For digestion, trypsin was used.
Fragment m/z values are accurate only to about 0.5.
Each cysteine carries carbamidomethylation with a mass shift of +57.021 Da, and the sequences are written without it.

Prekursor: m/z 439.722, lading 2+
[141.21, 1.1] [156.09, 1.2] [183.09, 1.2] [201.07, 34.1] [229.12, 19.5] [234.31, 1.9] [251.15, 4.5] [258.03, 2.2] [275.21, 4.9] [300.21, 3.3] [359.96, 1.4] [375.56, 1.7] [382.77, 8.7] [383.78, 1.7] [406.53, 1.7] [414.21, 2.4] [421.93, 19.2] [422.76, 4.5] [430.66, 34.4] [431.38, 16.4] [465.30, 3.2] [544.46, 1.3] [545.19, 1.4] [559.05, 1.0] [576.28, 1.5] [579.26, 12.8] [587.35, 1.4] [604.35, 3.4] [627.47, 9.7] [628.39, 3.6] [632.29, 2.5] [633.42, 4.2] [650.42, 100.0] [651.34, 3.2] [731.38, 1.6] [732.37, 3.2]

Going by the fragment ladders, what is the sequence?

The 2+ precursor at m/z 439.722 corresponds to a neutral mass of 877.429 Da.

y-ion series, C-terminus onward, starting at 19.018 (water plus a proton):
y2 275.21: +256.19 = a gap consistent with K/Q + K/Q
y 465.30: +190.09 = an unread stretch
y 579.26: +113.96 = N
y 650.42: +71.16 = A
Step from the final y ion to the whole peptide (MH+): 228.02 = possibly D + L/I, or E + V, or M + P, or N + N

b ladder from the N-terminus, baseline proton = 1.007:
b2 229.12: +228.11 = possibly D + L/I, or E + V, or M + P, or N + N
b3 300.21: +71.09 = A
b4 414.21: +114.00 = N
b 604.35: +190.14 = an unread stretch
b 732.37: +128.02 = K/Q
Beyond the last b ion, up to the whole peptide (MH+, less water): 128.06 = K/Q

Putting the steps together: [228.11 Da]AN[190.14 Da](K/Q)(K/Q). This is not a full sequence.

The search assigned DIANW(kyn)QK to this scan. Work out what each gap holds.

228.11: DI, 228.111 by calculation
190.14: W(kyn), 190.074 by calculation
Whole peptide: calculated 877.429 Da, measured 877.429.

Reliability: very likely
Identified fragments: [(275.21, "y2+"), (465.30, "y3+"), (579.26, "y4+"), (650.42, "y5+"), (229.12, "b2+"), (300.21, "b3+"), (414.21, "b4+"), (604.35, "b5+"), (732.37, "b6+"), (632.29, "y5-H2O+"), (633.42, "y5-NH3+"), (201.07, "a2+"), (430.66, "parent-H2O++"), (651.34, "y5+ M+1")]